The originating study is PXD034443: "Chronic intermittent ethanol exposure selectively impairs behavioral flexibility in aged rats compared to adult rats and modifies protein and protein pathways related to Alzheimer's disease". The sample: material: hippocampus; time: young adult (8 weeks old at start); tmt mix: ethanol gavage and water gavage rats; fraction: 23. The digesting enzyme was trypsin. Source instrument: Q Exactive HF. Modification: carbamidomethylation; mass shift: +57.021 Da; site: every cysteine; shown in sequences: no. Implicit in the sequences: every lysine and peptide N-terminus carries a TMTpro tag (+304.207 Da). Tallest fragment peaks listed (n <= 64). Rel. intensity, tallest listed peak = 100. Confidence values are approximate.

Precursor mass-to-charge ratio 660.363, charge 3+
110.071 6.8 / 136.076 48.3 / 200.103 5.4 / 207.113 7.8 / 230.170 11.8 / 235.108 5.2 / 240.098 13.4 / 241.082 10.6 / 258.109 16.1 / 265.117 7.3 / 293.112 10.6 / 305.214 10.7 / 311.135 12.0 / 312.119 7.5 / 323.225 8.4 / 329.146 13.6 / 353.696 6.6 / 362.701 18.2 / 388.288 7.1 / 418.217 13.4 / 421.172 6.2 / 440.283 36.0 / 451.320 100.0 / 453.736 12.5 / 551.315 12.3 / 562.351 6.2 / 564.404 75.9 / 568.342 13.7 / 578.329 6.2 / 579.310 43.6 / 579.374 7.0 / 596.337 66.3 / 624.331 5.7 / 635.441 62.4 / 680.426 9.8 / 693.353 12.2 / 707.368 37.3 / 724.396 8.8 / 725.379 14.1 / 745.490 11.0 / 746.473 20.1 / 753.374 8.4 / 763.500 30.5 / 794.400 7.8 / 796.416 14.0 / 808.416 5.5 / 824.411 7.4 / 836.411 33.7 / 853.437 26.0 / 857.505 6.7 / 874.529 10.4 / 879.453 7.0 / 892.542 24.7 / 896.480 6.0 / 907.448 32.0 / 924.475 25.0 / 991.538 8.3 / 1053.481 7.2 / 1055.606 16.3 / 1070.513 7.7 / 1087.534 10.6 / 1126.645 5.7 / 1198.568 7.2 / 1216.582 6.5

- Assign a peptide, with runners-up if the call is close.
  QYQEAYEQALK (confidence 99%)

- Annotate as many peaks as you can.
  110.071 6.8 [none] / 136.076 48.3 [imm Y] / 200.103 5.4 [int QA] / 207.113 7.8 [int AY-CO] / 230.170 11.8 [none] / 235.108 5.2 [int AY] / 240.098 13.4 [int QE-H2O] / 241.082 10.6 [none] / 258.109 16.1 [int QE] / 265.117 7.3 [int YE-CO] / 293.112 10.6 [int YE] / 305.214 10.7 [cleaved tag] / 311.135 12.0 [int QEA-H2O] / 312.119 7.5 [none] / 323.225 8.4 [none] / 329.146 13.6 [int QEA] / 353.696 6.6 [none] / 362.701 18.2 [none] / 388.288 7.1 [none] / 418.217 13.4 [none] / 421.172 6.2 [int YQE] / 440.283 36.0 [none] / 451.320 100.0 [y1] / 453.736 12.5 [none] / 551.315 12.3 [none] / 562.351 6.2 [none] / 564.404 75.9 [y2] / 568.342 13.7 [a2] / 578.329 6.2 [b2-H2O] / 579.310 43.6 [b2-NH3] / 579.374 7.0 [none] / 596.337 66.3 [b2] / 624.331 5.7 [none] / 635.441 62.4 [y3] / 680.426 9.8 [none] / 693.353 12.2 [none] / 707.368 37.3 [b3-NH3] / 724.396 8.8 [b3] / 725.379 14.1 [none] / 745.490 11.0 [y4-H2O] / 746.473 20.1 [y4-NH3] / 753.374 8.4 [none] / 763.500 30.5 [y4] / 794.400 7.8 [none] / 796.416 14.0 [none] / 808.416 5.5 [none] / 824.411 7.4 [none] / 836.411 33.7 [b4-NH3] / 853.437 26.0 [b4] / 857.505 6.7 [none] / 874.529 10.4 [y5-H2O] / 879.453 7.0 [none] / 892.542 24.7 [y5] / 896.480 6.0 [a5] / 907.448 32.0 [b5-NH3] / 924.475 25.0 [b5] / 991.538 8.3 [none] / 1053.481 7.2 [none] / 1055.606 16.3 [y6] / 1070.513 7.7 [b6-NH3] / 1087.534 10.6 [b6] / 1126.645 5.7 [y7] / 1198.568 7.2 [b7-H2O] / 1216.582 6.5 [b7]

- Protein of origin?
  Annexin A3 (Anxa3, P14669), residues 60 to 70.